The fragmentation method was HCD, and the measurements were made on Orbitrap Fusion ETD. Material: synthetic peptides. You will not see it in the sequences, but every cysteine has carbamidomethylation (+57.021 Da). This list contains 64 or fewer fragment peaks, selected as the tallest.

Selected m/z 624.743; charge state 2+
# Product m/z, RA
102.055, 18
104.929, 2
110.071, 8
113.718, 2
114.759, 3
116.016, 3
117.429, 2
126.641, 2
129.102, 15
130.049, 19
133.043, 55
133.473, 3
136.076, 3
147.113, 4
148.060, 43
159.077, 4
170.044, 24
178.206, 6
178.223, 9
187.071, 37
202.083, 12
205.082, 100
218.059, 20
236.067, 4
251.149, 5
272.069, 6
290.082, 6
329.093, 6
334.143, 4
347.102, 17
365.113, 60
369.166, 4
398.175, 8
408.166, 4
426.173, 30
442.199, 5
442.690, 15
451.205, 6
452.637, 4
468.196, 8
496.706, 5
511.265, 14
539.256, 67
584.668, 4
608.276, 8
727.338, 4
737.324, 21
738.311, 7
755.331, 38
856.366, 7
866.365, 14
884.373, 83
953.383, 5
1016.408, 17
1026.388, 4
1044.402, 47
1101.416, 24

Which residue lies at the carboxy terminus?
Glutamate, E.

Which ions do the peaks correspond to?
imm E	102.055
imm H	110.071
y1-H2O	130.049
imm C(cam)	133.043
y1	148.060
y2-H2O	187.071
b2	202.083
y2	205.082
internal-CG	218.059
internal-HL	251.149
internal-EC-H2O	272.069
internal-EC	290.082
y3-H2O	347.102
y3	365.113
b7-H2O(2+)	369.166
a4	398.175
b4-H2O	408.166
b4	426.173
b8(2+)	442.690
a5	511.265
b5	539.256
b6-H2O	608.276
a7	727.338
b7-H2O	737.324
b7-NH3	738.311
b7	755.331
b8-H2O	866.365
b8	884.373
a9	1016.408
b9-H2O	1026.388
b9	1044.402
b10	1101.416

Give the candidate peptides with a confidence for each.
SNSHLSEECGE
Confidence: 0.99

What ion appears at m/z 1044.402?
Peak m/z 1044.402 -> b9: the first 9 residues (SNSHLSEEC), charge 1+.

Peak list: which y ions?
y1, y2 and y3.

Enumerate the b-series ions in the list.
b2, b4, b5, b7, b8, b9 and b10.